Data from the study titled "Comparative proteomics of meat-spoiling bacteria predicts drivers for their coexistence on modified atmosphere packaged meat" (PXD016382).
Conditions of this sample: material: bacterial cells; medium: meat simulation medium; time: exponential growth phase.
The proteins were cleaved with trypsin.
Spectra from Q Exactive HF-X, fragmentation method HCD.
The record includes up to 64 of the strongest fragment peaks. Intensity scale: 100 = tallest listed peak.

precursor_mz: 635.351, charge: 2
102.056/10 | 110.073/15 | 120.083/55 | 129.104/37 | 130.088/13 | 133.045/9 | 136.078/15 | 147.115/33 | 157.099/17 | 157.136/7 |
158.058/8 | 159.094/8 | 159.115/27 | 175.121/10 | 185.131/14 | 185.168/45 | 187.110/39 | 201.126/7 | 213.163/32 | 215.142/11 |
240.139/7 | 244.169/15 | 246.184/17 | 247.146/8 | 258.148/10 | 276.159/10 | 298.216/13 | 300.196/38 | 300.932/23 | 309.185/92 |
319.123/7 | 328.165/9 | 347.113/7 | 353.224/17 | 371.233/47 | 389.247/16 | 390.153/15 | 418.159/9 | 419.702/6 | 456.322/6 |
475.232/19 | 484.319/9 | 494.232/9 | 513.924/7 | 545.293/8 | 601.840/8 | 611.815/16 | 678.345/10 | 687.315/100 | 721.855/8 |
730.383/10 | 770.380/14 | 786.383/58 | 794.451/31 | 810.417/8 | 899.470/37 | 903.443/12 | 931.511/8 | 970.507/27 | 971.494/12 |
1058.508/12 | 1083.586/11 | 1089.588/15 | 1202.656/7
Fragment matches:
y(1)+ +R	175.12
y(4)+ +NGE	475.23
y(6)+ +PD	687.32
y(7)+ +V	786.38
y(8)+ +I	899.47
y(9)+ +A	970.51
y(10)+ +L	1083.59
b(2)+ +SV	187.11
b(3)+ +L	300.20
b(4)+ +A	371.23
b(5)+ +I	484.32
b(4)-H2O+	353.22
a(2)+	159.12
a(5)+	456.32
int. LAI	298.22
imm. E	102.06
Shortlist:
1) SVLAIVPDNGER	99%
Mods: none; Elemental formula: C54H92N16O19; Monoisotopic mass: 1268.6725 Da; Bonds covered: 7 of 11; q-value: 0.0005; Protein: Cysteine synthase (cysK, A0AAW8R609); Observed mass: 1268.687 Da; Residues the ladder does not order: S1-V2, P7-D8, N9-E11